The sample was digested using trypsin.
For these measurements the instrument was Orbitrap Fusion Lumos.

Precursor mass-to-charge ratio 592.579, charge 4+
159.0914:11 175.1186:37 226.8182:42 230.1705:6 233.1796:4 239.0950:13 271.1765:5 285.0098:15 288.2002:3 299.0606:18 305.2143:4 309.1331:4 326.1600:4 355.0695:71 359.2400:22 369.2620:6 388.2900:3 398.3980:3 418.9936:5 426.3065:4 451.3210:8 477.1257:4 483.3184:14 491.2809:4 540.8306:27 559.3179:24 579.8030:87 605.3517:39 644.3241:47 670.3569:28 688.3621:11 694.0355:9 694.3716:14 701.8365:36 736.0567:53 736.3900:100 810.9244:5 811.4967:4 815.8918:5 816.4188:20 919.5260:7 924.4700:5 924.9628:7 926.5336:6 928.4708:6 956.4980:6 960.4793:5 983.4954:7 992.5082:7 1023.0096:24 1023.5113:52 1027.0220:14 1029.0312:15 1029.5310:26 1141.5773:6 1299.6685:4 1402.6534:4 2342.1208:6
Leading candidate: [+304.2071]-K[+304.2071]LDDEWRQEAEALR
Match confidence: 99%
Mods: a TMTpro tag on the N-terminus and a TMTpro tag on K1; Chemical formula: C91[13C]14H169N25[15N]4O32; Theoretical neutral mass: 2366.2840 Da; Intensity explained: 45%; Cleavages seen: 10 of 13; Order taken from the database: L2-D3, W6-R7, A10-E11
Fragment annotation: W immonium 159.0914 | y1 175.1186 | y2-NH3 271.1765 | y2 288.2002 | cleaved tag 305.2143 | y3 359.2400 | b1++ 369.2620 | b3++ 483.3184 | b4++ 540.8306 | y5 559.3179 | y9++ 579.8030 | b5++ 605.3517 | y10++ 644.3241 | b11+++ 670.3569 | y6 688.3621 | b12+++ 694.0355 | b12+++ 13C 694.3716 | y11++ 701.8365 | y13++ 815.8918 | y7 816.4188 | y9-NH3 1141.5773